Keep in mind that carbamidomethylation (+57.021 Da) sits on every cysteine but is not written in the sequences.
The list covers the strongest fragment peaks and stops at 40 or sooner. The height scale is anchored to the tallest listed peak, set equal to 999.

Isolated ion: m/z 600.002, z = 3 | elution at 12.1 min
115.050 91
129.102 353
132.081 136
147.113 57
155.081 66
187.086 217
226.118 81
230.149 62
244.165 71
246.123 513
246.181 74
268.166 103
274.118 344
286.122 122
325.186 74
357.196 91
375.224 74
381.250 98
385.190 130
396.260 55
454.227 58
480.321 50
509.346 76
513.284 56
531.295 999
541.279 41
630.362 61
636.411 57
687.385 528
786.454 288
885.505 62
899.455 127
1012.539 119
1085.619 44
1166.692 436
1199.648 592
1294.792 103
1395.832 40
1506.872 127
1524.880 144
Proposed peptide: SWETKPGLLVGVPGMVK (near certain)
Formula: C83H136N20O22S | Calculated monoisotopic mass: 1796.9859 Da | Bond coverage: 11 of 16 | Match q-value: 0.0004 | Order taken from the database: S1-W2, P6-L8, P13-M15
Fragment assignments: 129.10 (y1-H2O), 147.11 (y1), 155.08 (int. PG), 230.15 (int. TK), 246.12 (a2), 246.18 (y2), 268.17 (int. PGL), 274.12 (b2), 286.12 (int. PGM), 381.25 (int. PGLL), 385.19 (int. VPGM), 396.26 (int. KPGL), 480.32 (int. PGLLV), 531.30 (y5), 630.36 (y6), 687.39 (y7), 786.45 (y8), 899.46 (b8), 1012.54 (b9), 1166.69 (y12), 1294.79 (y13), 1395.83 (y14), 1506.87 (y15-H2O), 1524.88 (y15)

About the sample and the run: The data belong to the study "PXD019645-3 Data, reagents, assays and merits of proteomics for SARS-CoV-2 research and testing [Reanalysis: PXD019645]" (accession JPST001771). Recorded for this sample: material: cells. Peptides were generated by digestion with trypsin. Data acquired on Orbitrap Fusion Lumos.